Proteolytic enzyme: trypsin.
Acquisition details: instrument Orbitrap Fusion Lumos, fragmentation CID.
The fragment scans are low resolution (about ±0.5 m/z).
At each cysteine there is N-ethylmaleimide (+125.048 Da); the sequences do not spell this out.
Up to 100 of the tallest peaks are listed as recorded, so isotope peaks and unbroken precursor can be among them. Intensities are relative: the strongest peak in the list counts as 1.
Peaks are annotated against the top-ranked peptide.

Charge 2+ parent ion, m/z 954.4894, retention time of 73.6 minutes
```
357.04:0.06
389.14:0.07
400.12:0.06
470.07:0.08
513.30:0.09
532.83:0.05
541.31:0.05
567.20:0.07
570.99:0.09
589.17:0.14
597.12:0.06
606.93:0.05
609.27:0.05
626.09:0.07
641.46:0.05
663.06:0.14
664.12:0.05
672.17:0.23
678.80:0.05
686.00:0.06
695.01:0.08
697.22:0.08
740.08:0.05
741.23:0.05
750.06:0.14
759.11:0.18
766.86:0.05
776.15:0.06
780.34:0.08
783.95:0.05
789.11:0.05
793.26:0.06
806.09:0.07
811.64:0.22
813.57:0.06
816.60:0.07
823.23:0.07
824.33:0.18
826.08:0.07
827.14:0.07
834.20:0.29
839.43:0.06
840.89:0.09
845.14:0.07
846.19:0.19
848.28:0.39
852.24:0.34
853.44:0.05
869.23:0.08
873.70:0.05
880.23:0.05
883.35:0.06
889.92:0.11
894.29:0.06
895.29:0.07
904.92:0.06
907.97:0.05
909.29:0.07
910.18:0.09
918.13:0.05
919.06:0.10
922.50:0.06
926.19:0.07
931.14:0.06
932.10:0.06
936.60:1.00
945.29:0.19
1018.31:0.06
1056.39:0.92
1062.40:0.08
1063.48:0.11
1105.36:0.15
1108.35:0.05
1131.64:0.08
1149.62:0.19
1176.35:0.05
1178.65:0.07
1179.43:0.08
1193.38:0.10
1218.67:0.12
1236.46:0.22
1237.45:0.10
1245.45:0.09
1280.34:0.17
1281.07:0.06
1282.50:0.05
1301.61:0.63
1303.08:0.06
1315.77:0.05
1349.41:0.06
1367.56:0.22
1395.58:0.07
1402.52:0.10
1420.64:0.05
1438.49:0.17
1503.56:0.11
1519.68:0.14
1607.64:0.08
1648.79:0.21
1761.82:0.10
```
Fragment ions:
389.14 → y3
672.17 → y6
759.11 → y7
846.19 → y8
1056.39 → y10
1193.38 → y11
597.12 → y11++
1280.34 → y12
1367.56 → y13
1438.49 → y14
811.64 → y16++
869.23 → y17++
919.06 → y18++
357.04 → b4
470.07 → b5
541.31 → b6
852.24 → b9
1062.40 → b11
1149.62 → b12
1236.46 → b13
1519.68 → b16
1648.79 → b17
1761.82 → b18
741.23 → y7-H2O
1176.35 → y11-NH3
1349.41 → y13-H2O
1420.64 → y14-H2O
697.22 → b8-H2O
834.20 → b9-H2O
513.30 → a6
945.29 → parent-H2O++
853.44 → b9 M+1
1237.45 → b13 M+1
Top candidate: AVDALASSHPLSSPADEIK (secure, 99%)
Modifications: none
Chemical formula: C82H134N22O30
Theoretical neutral mass: 1906.9636 Da
Intensity explained: 44%
Backbone bonds with an ion: 15 of 18
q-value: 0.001
Source protein: Aminopeptidase N (Anpep, P97449)
Peptide ends: one end was not made by the enzyme